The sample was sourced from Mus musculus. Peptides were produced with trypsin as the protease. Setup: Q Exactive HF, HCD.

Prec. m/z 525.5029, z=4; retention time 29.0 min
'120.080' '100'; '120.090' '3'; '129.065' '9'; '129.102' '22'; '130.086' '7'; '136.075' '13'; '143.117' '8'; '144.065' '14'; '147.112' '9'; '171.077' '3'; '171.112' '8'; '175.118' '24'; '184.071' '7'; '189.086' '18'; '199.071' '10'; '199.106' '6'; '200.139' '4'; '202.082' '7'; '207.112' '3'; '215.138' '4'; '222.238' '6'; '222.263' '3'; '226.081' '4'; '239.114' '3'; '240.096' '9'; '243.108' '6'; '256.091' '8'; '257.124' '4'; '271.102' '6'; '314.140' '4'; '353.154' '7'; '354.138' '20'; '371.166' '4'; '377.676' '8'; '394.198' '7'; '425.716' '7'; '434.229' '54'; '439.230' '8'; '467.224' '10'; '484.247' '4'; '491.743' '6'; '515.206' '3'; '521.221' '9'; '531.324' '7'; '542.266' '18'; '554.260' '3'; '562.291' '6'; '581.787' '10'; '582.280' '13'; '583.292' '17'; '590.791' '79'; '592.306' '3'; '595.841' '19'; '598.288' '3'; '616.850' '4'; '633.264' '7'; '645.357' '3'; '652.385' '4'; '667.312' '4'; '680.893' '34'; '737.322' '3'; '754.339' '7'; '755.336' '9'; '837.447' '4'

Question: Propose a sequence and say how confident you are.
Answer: QQNLSNSFPTDQRPHSSR (99%)

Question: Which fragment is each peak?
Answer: 120.080 -> imm. F; 171.112 -> int(PT-CO); 175.118 -> y(1); 184.071 -> int(SN-H2O); 199.106 -> int(PT); 202.082 -> int(SN); 239.114 -> b(2)-H2O; 240.096 -> b(2)-NH3; 243.108 -> int(QN); 257.124 -> b(2); 353.154 -> b(3)-H2O; 354.138 -> b(3)-NH3; 371.166 -> b(3); 394.198 -> y(10)+++; 425.716 -> y(7)-NH3++; 434.229 -> y(7)++; 467.224 -> b(4)-NH3; 484.247 -> b(4); 491.743 -> y(8)++; 542.266 -> y(9)++; 554.260 -> b(5)-NH3; 581.787 -> y(10)-H2O++; 582.280 -> y(10)-NH3++; 583.292 -> y(5); 590.791 -> y(10)++; 598.288 -> int(PTDQR); 667.312 -> b(6)-H2O; 754.339 -> b(7)-H2O; 755.336 -> b(7)-NH3

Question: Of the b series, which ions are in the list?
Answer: b2, b3 and b4.

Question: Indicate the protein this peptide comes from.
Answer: SWI/SNF-related matrix-associated actin-dependent regulator of chromatin subfamily A-like protein 1 (Smarcal1, Q8BJL0), residues 71 to 88.

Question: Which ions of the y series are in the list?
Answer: y1, y5, y7, y8, y9 and y10.